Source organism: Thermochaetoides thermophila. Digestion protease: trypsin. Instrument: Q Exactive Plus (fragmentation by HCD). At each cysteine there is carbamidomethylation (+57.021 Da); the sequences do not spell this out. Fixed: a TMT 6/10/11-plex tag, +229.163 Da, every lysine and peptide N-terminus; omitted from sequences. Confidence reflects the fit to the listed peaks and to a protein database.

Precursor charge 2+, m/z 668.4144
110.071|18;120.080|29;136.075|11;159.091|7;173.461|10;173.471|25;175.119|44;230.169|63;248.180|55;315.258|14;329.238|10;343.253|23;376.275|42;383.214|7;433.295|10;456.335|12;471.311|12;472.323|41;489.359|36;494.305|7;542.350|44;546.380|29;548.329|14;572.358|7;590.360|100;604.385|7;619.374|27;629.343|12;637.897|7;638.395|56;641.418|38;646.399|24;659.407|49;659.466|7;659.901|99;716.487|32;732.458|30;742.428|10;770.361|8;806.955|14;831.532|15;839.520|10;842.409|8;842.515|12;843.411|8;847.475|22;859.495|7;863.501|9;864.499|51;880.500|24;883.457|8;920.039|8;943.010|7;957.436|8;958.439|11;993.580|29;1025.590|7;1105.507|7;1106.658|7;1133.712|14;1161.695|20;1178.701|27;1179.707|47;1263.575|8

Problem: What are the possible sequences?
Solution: IIFEDLK [confident]

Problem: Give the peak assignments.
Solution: y1 (376.275), y2 (489.359), y3 (604.385), y5 (880.500), y6 (993.580), b1 (343.253), b2 (456.335), b5 (847.475), a1 (315.258), precursor-H2O++ (659.407), precursor-NH3++ (659.901), Imm-F (120.080), cleaved tag (230.169)

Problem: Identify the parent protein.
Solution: Putative ARF guanine-nucleotide exchange factor (CTHT_0033970, G0S629, Chaetomium thermophilum), residues 291 to 297.